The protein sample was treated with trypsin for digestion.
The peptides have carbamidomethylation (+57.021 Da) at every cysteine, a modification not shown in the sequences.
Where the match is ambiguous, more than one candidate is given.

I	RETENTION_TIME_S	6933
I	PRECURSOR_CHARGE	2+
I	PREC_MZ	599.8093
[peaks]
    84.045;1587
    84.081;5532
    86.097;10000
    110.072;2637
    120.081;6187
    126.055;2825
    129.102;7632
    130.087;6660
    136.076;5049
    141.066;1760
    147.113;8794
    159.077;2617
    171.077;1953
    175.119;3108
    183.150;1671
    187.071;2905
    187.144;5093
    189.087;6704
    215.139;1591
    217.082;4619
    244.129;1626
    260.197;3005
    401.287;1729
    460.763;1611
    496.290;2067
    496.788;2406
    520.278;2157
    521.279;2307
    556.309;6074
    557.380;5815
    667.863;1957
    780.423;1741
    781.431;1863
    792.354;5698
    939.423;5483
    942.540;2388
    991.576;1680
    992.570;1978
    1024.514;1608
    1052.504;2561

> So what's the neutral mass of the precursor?
A neutral mass of 1197.604 Da follows from (m/z − 1.00728) × 2.

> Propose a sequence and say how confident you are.
YDRDLEFLK (99%)

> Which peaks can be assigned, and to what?
E-H2O immonium 84.045 | K-NH3 immonium 84.081 | L/I immonium 86.097 | F immonium 120.081 | y1-H2O 129.102 | y1-NH3 130.087 | Y immonium 136.076 | y1 147.113 | y2 260.197 | y7++ 460.763 | b6 792.354 | b7 939.423 | a8 1024.514 | b8 1052.504

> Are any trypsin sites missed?
The peptide has 1, after R3.

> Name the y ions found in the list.
y1, y2 and y7.

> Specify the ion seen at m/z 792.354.
You are looking at b6 at m/z 792.354, which corresponds to the first 6 residues (YDRDLE), charge 1+.

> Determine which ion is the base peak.
That's L/I immonium at m/z 86.097, in other words the immonium ion of leucine or isoleucine.